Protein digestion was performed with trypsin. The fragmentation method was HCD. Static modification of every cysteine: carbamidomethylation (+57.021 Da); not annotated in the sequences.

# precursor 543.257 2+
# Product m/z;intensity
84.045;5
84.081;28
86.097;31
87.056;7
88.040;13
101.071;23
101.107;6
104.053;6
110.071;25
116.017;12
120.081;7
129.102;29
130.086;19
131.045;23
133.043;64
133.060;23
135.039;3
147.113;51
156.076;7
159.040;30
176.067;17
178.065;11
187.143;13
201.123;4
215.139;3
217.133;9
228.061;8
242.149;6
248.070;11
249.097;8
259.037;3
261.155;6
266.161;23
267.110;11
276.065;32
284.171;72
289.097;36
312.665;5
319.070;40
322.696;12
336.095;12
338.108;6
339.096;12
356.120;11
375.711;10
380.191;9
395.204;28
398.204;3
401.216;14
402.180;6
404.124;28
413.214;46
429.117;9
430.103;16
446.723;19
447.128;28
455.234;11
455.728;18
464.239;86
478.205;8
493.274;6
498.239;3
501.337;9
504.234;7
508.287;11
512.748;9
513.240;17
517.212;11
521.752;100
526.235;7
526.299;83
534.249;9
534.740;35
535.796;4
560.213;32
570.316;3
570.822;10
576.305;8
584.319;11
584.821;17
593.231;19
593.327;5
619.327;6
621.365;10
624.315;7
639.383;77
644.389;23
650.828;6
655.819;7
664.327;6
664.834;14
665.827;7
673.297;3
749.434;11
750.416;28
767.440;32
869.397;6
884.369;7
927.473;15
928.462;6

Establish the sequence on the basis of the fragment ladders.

The precursor's neutral mass is 1084.499 Da, given m/z 543.257 and charge 2+.

Take water plus a proton (19.018) as the start and read the y series from the C-terminus:
y1 147.113: +128.095 = K
y2 284.171: +137.058 = H
y3 413.214: +129.043 = E
y4 526.299: +113.085 = L/I
y5 639.383: +113.084 = L/I
y6 767.440: +128.057 = Q
y7 927.473: +160.033 = C(+57.02)
MH+ - last y ion: 158.03 = D with the terminal +43.01

b ladder, read from the N-terminal end, beginning with a proton (1.007):
b1 159.040: +158.033 = D with the terminal +43.01
b2 319.070: +160.030 = C(+57.02)
b3 447.128: +128.058 = Q
b4 560.213: +113.085 = L/I
b5 673.297: +113.084 = L/I
Delta mass, final b ion to full peptide (MH+ minus water): 394.20 = an unresolved gap

The spectrum is assigned to [Carbamyl]-DCQLLEHK, calculated mass 1084.497 Da. The ladders do not distinguish L from I.

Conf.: 99%
Peaks accounted for: 84.045 (imm E-H2O); 84.081 (imm K-NH3); 86.097 (imm L/I); 88.040 (imm D); 101.071 (imm Q); 101.107 (imm K); 110.071 (imm H); 129.102 (y(1)-H2O); 130.086 (y(1)-NH3); 131.045 (a(1)); 133.043 (imm C(cam)); 147.113 (y(1)); 159.040 (b(1)); 242.149 (int. QL); 249.097 (int. EH-H2O); 266.161 (y(2)-H2O); 267.110 (int. EH); 284.171 (y(2)); 289.097 (int. CQ); 319.070 (b(2)); 375.711 (y(6)-NH3^2); 380.191 (int. LEH); 395.204 (y(3)-H2O); 402.180 (int. CQL); 413.214 (y(3)); 429.117 (b(3)-H2O); 430.103 (b(3)-NH3); 447.128 (b(3)); 455.234 (y(7)-H2O^2); 455.728 (y(7)-NH3^2); 464.239 (y(7)^2); 493.274 (int. LLEH); 508.287 (y(4)-H2O); 526.299 (y(4)); 534.249 (precursor-H2O^2); 534.740 (precursor-NH3^2); 560.213 (b(4)); 639.383 (y(5)); 673.297 (b(5)); 749.434 (y(6)-H2O); 750.416 (y(6)-NH3); 767.440 (y(6)); 927.473 (y(7))